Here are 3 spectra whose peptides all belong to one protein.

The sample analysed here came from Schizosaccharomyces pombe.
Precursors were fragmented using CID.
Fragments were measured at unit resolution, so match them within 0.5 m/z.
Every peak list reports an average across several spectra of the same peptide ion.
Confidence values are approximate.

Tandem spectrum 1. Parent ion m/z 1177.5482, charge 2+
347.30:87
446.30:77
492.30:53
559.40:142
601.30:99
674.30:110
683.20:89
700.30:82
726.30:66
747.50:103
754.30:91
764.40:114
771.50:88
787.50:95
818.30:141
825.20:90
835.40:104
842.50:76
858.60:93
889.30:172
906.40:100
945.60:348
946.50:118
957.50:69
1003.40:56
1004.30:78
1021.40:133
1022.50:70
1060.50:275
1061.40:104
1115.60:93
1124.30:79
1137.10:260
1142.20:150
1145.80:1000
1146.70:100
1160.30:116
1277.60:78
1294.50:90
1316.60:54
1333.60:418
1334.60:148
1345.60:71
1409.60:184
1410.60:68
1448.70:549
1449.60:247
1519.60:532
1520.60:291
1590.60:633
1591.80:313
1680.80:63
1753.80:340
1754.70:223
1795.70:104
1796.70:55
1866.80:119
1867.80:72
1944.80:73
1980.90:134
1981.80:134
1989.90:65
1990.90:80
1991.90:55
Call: M[+15.9949]PENLYAADC[+57.0215]IDSALDLVAEK
Certainty: very high, 99%
Assigned peaks:
347.30  y3
446.30  y4
559.40  y5
601.30  b5
674.30  y6
764.40  b6
787.50  y7
818.30  b7-NH3
835.40  b7
858.60  y8
889.30  b8-NH3
906.40  b8
945.60  y9
946.50  y9+i
1003.40  b9-H2O
1004.30  b9-NH3
1021.40  b9
1022.50  b9+i
1060.50  y10
1061.40  y10+i
1277.60  b11-NH3
1294.50  b11
1316.60  y12-NH3
1333.60  y12
1334.60  y12+i
1409.60  b12
1410.60  b12+i
1448.70  y13
1449.60  y13+i
1519.60  y14
1520.60  y14+i
1590.60  y15
1680.80  b15
1753.80  y16
1754.70  y16+i
1795.70  b16
1796.70  b16+i
1866.80  y17
1867.80  y17+i
1980.90  y18
1981.80  y18+i
1989.90  b18-H2O

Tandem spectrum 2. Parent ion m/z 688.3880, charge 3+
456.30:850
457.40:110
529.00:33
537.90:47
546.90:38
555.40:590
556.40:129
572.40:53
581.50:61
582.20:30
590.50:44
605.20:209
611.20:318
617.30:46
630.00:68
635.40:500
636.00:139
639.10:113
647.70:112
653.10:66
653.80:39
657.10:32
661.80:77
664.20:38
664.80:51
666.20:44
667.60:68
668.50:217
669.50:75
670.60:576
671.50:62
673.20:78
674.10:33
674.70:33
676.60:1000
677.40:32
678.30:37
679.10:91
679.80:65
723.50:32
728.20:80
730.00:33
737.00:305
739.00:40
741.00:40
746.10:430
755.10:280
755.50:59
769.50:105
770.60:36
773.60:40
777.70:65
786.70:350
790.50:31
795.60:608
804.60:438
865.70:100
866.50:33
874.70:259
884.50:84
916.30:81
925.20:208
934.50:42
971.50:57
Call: LTTPSLHIAGTSDTLVPLAR
Certainty: very high, 99%
Assigned peaks:
456.30  y4
457.40  y4+i
546.90  b11(2+)
555.40  y5
556.40  y5+i
639.10  b13-H2O(2+)
647.70  b13(2+)
668.50  y6
669.50  y6+i
746.10  b15-H2O(2+)
755.10  b15(2+)
769.50  y7
770.60  y7+i
795.60  b16-H2O(2+)
804.60  b16(2+)
865.70  y17-H2O(2+)
874.70  y17(2+)
884.50  y8
925.20  y18(2+)
934.50  b9
971.50  y9

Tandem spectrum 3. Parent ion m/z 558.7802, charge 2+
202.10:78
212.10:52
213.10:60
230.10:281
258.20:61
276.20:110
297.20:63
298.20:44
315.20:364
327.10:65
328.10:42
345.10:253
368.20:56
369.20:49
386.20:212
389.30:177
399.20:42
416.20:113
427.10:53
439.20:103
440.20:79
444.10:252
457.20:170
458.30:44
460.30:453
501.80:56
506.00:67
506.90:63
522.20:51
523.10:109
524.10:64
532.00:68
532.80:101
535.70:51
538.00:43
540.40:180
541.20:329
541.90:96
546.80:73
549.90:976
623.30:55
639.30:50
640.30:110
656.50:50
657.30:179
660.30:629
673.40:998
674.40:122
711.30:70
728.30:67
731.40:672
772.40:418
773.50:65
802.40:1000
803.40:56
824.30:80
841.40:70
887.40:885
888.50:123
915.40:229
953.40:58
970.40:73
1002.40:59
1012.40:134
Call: NDDVNVALEK
Certainty: very high, 99%
Assigned peaks:
202.10  a2
212.10  b2-H2O
213.10  b2-NH3
230.10  b2
258.20  y2-H2O
276.20  y2
327.10  b3-H2O
345.10  b3
389.30  y3
416.20  a4
427.10  b4-NH3
444.10  b4
460.30  y4
501.80  y9(2+)
541.20  b5-NH3
549.90  p-H2O(2+)
639.30  b6-H2O
640.30  b6-NH3
657.30  b6
673.40  y6
674.40  y6+i
711.30  b7-NH3
728.30  b7
772.40  y7
773.50  y7+i
824.30  b8-NH3
841.40  b8
887.40  y8
888.50  y8+i
953.40  b9-NH3
970.40  b9

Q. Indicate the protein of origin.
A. Dihydrofolate reductase (dfr1, P36591).

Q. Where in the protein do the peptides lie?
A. LTTPSLHIAGTSDTLVPLAR (164-183), MPENLYAADCIDSALDLVAEK (329-349), NDDVNVALEK (448-457).

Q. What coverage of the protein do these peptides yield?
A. They account for 51 of the protein's 461 residues (11%).